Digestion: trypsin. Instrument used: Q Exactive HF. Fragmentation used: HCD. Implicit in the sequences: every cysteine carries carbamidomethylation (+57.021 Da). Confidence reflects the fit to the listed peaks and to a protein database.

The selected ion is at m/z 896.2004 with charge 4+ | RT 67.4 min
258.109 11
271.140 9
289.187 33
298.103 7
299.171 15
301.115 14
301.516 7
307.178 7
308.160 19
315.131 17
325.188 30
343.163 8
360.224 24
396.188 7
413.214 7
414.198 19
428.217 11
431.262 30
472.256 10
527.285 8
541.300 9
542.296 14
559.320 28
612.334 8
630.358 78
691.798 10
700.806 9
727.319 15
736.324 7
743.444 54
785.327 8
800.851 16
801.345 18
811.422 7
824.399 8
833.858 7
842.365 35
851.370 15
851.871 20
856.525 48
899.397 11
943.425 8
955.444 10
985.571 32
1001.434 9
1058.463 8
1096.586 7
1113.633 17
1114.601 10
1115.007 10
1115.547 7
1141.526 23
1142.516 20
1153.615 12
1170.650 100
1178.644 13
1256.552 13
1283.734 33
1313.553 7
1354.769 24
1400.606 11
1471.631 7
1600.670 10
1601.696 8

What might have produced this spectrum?
NPLFQSHMWDGSAETLADNLAIGQELLAQAAAAK
Probability correct: 0.99

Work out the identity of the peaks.
ion	m/z
int QE	258.109
int AQA	271.140
y3	289.187
int NLA	299.171
int ADN	301.115
b3-H2O	307.178
b3-NH3	308.160
int GQE	315.131
b3	325.188
int DNL	343.163
y4	360.224
int LADN	414.198
int IGQE	428.217
y5	431.262
b4	472.256
y6-NH3	542.296
y6	559.320
y7	630.358
b12-H2O++	691.798
b12++	700.806
b13-H2O++	727.319
b13++	736.324
y8	743.444
b14++	800.851
b14++ isotope	801.345
b7	824.399
b15-H2O++	842.365
b15++	851.370
b15++ isotope	851.871
y9	856.525
b16-NH3++	899.397
b17++	943.425
b8	955.444
y10	985.571
y11	1113.633
b9	1141.526
y12-NH3	1153.615
y12	1170.650
b10	1256.552
y13	1283.734
y14	1354.769
b12	1400.606
b13	1471.631